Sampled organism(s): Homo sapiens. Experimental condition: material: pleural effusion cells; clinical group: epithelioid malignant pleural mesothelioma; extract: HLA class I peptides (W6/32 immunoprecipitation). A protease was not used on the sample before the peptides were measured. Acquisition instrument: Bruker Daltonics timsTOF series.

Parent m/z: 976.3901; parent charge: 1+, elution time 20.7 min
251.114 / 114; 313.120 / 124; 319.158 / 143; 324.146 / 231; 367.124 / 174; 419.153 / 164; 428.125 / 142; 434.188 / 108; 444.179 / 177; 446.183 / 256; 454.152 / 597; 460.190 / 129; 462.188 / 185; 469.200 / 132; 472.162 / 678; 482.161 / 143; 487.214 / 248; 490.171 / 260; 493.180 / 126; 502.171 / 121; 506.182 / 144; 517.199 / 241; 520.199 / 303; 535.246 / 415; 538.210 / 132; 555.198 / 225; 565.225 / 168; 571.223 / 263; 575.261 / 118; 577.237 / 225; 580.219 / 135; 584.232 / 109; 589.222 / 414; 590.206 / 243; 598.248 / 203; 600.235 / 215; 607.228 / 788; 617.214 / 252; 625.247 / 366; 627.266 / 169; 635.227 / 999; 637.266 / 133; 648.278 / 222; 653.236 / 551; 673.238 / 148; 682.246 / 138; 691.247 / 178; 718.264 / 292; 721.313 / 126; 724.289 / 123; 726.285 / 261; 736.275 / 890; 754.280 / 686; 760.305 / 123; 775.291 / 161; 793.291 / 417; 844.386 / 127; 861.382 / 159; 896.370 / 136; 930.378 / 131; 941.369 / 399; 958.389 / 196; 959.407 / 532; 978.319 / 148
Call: SEDGTYTGF - near certain
PTMs: none
Chemical formula: C42H57N9O18
Precursor error: +0.7 ppm
Matched intensity: 36%
Backbone bonds with an ion: 4 of 8
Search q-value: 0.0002
Species: Homo sapiens
Observed mass: 975.383 Da
Peak assignments:
324.15: y3+
469.20: y4-H2O+
472.16: b5-H2O+
487.21: y4+
490.17: b5+
625.25: a6+
627.27: y6-H2O+
635.23: b6-H2O+
653.24: b6+
726.29: a7+
736.28: b7-H2O+
754.28: b7+
760.31: y7+
793.29: b8-H2O+